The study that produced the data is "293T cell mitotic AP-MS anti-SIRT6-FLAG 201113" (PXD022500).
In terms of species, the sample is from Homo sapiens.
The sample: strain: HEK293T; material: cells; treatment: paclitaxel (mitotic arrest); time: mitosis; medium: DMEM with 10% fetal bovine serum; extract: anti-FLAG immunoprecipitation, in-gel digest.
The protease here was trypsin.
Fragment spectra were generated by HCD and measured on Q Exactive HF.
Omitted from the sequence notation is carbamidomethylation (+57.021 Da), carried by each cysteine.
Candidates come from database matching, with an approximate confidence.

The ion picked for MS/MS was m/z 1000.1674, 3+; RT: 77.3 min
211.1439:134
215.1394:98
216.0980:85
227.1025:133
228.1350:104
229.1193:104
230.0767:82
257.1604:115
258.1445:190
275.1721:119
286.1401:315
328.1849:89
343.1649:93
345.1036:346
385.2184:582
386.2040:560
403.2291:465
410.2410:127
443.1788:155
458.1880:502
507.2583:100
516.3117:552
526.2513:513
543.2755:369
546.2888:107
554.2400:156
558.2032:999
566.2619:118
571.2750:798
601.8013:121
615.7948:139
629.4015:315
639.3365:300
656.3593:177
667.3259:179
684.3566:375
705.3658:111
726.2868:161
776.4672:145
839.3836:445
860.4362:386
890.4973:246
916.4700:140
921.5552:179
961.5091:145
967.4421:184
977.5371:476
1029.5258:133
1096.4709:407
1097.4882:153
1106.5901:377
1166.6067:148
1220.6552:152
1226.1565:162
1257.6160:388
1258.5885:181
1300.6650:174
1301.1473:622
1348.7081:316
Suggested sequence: LDDNLLPSEEDPALQELESNFLIQQK (99%)
Mods: none
Elemental formula: C131H208N32O48
Precursor error: -0.5 ppm
Cleavages seen: 13 of 25
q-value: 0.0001
Protein's organism: Homo sapiens
Order not fixed by the main ion series: L1-D2, D3-N4, P7-Q15, E16-L17, Q25-K26
Ions assigned:
275.1721: y2
403.2291: y3
516.3117: y4
629.4015: y5
776.4672: y6
890.4973: y7
977.5371: y8
1106.5901: y9
1348.7081: y11
229.1193: b2
458.1880: b4
571.2750: b5
684.3566: b6
257.1604: y2-H2O
258.1445: y2-NH3
385.2184: y3-H2O
386.2040: y3-NH3
554.2400: b5-NH3
667.3259: b6-NH3
543.2755: a5
656.3593: a6
345.1036: DDN internal
410.2410: PALQ internal
443.1788: PSEE internal
558.2032: PSEED internal